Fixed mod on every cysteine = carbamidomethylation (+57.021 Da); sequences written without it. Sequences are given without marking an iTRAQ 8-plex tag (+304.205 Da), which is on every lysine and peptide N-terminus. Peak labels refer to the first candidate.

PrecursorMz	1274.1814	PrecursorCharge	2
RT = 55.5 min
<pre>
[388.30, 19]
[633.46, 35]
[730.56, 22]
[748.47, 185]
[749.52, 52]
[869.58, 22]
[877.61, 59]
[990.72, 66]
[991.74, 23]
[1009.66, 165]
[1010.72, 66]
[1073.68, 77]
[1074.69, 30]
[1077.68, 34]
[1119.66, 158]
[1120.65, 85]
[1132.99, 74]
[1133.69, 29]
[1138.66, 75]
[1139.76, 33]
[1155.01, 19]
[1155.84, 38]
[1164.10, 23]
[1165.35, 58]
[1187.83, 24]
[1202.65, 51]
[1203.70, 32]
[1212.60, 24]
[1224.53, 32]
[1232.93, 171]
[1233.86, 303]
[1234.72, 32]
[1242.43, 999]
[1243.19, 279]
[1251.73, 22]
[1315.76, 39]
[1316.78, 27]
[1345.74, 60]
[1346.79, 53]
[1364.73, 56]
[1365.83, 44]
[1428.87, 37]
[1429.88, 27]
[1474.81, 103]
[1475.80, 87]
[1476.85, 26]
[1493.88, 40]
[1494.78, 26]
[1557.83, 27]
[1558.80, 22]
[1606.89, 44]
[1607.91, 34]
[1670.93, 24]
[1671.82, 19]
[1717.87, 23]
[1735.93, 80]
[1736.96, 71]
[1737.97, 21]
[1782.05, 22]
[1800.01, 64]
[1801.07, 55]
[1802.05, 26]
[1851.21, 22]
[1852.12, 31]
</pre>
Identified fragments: 748.47 -> b4, 1232.93 -> b8, 1119.66 -> b7, 1474.81 -> b10, 1475.80 -> b10+i, 1120.65 -> b7+i, 1073.68 -> y6, 990.72 -> b6, 1800.01 -> y12, 1345.74 -> b9, 877.61 -> b5, 1801.07 -> y12+i, 1346.79 -> b9+i, 749.52 -> b4+i, 1202.65 -> y7, 1315.76 -> y8, 1428.87 -> y9, 633.46 -> b3, 1203.70 -> y7+i, 1074.69 -> y6+i, 1316.78 -> y8+i, 1557.83 -> y10, 1429.88 -> y9+i, 1670.93 -> y11, 991.74 -> b6+i, 869.58 -> y4, 730.56 -> b4-H2O, 1782.05 -> y12-H2O, 1558.80 -> y10+i, 1671.82 -> y11+i
Top candidate: TLNDELEIIEGM[Oxidation]KFDR
Confidence in the match: 99%
Other possibilities: none in contention
Formula: C97[13C]14H183N27[15N]2O36S
Backbone bonds with an ion: 9 of 15
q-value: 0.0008
Observed mass: 2546.348 Da

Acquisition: The sample was obtained from Rattus rattus. Sample conditions: material: INS-1E insulinoma cells; strain: INS-1E. Enzyme used for proteolysis: trypsin. Fragmentation by CID; spectra measured on LTQ Orbitrap Velos. Fragments were measured at unit resolution, so match them within 0.5 m/z.